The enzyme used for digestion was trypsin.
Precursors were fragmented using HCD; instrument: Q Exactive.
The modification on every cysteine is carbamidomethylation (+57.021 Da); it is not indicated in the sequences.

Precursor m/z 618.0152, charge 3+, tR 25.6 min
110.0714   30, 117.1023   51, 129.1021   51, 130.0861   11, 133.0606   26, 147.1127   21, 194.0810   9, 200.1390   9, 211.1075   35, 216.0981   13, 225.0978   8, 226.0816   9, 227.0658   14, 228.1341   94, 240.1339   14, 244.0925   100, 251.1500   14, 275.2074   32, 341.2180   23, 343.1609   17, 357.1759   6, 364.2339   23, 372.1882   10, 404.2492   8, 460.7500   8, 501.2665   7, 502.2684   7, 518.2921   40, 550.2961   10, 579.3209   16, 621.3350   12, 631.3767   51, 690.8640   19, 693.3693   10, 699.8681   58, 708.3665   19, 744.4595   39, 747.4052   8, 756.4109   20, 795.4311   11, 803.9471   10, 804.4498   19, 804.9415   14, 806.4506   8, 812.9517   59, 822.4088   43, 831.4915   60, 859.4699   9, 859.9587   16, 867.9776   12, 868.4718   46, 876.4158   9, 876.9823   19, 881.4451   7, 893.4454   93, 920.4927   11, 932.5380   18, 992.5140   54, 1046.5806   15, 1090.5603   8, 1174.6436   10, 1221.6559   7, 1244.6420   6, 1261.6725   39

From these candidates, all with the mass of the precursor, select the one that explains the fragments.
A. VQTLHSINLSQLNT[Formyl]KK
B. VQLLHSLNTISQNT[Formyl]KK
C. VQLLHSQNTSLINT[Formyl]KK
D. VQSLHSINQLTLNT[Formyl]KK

C, namely VQLLHSQNTSLINT[Formyl]KK. Matched b and y fragment ions: 10 for A, 12 for B, 21 for C and 9 for D.

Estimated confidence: very likely
Fragment matches: 244.0925 -> internal-NT[Formyl]; 228.1341 -> b2; 831.4915 -> y7; 812.9517 -> y14++; 699.8681 -> y12++; 631.3767 -> y5; 129.1021 -> y1-H2O; 868.4718 -> y15-NH3++; 518.2921 -> y4; 1261.6725 -> y11; 744.4595 -> y6; 211.1075 -> b2-NH3; 275.2074 -> y2; 110.0714 -> immonium H; 364.2339 -> internal-LLH; 341.2180 -> b3; 147.1127 -> y1; 756.4109 -> y13++; 876.9823 -> y15++; 804.4498 -> y14-H2O++ iso1; 690.8640 -> y12-H2O++; 932.5380 -> y8; 1046.5806 -> y9; 251.1500 -> internal-LH; 216.0981 -> internal-SQ; 867.9776 -> y15-H2O++; 920.4927 -> b8; 130.0861 -> y1-NH3; 803.9471 -> y14-H2O++; 1174.6436 -> y10; 372.1882 -> internal-NT[Formyl]K; 200.1390 -> a2; 226.0816 -> internal-NT[Formyl]-H2O; 225.0978 -> internal-HS; 404.2492 -> y3; 806.4506 -> b7; 1090.5603 -> b10-H2O; 747.4052 -> y13-H2O++; 460.7500 -> b8++; 502.2684 -> b9-H2O++; 501.2665 -> y4-NH3; 1221.6559 -> b11; 1244.6420 -> y11-NH3; 357.1759 -> internal-INT[Formyl]